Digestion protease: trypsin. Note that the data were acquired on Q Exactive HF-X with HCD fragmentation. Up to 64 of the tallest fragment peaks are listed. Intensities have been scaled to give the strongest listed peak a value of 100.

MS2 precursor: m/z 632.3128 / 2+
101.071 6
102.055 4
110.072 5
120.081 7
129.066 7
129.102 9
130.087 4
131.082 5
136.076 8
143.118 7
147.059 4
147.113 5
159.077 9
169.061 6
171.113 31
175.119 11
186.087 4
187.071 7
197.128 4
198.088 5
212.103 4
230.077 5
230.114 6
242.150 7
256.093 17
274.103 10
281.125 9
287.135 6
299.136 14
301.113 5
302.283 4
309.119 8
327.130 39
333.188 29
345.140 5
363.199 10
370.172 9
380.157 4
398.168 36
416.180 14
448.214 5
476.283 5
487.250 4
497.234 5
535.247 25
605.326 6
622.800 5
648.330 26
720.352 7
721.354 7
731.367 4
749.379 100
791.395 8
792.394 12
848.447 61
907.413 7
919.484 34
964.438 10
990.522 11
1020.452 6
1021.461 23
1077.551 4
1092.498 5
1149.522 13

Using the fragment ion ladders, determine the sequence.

At charge 2+, a precursor m/z of 632.3128 gives a neutral mass of 1262.611 Da.

Beginning at water plus a proton (19.018), read the y ions from the C-terminus:
y1 175.119: +156.101 = R
y3 333.188: +158.069 = a gap that may be A + S, or G + T (this step gives no order)
y4 448.214: +115.026 = D
y5 535.247: +87.033 = S
y6 648.330: +113.083 = L/I
y7 749.379: +101.049 = T
y8 848.447: +99.068 = V
y9 919.484: +71.037 = A
y10 990.522: +71.038 = A
y11 1077.551: +87.029 = S
What remains between the final y ion and the whole peptide (MH+)? 186.07 = a gap that may be W, or A + D, or E + G (this step gives no order)

b series, read from the N-terminus, beginning at a proton (1.007):
b? 187.071: +186.064 = a gap that may be W, or A + D, or E + G (this step gives no order)
b? 274.103: +87.032 = S
b? 345.140: +71.037 = A
b? 416.180: +71.040 = A

From these steps alone: [gap 186.064]SAAVTLSD[gap 158.069]R. Mass does not tell L from I, so L stands for either.

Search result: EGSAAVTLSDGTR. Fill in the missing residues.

EG weighs 186.064, for the gap of 186.064.
GT weighs 158.069, for the gap of 158.069.
The peptide's calculated mass is 1262.610 Da.

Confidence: 99%
Ions assigned: 749.38 (y7), 848.45 (y8), 327.13 (b4-H2O), 398.17 (b5-H2O), 919.48 (y9), 333.19 (y3), 648.33 (y6), 535.25 (y5), 256.09 (b3-H2O), 416.18 (b5), 990.52 (y10), 175.12 (y1), 274.10 (b3), 159.08 (a2), 187.07 (b2), 169.06 (b2-H2O), 230.11 (int. SAA), 287.14 (int. GSAA), 448.21 (y4), 497.23 (b6-H2O), 345.14 (b4), 212.10 (int. SAA-H2O), 487.25 (y10-NH3(2+)), 731.37 (y7-H2O), 102.06 (a1), 1077.55 (y11)
Looks chimeric with: LGAGGDADEISTR, 2+, precursor 631.31. Ions: 171.11 (b2), 242.15 (b3), 363.20 (y3), 476.28 (y4), 605.33 (y5), 720.35 (y6), 1020.45 (y10)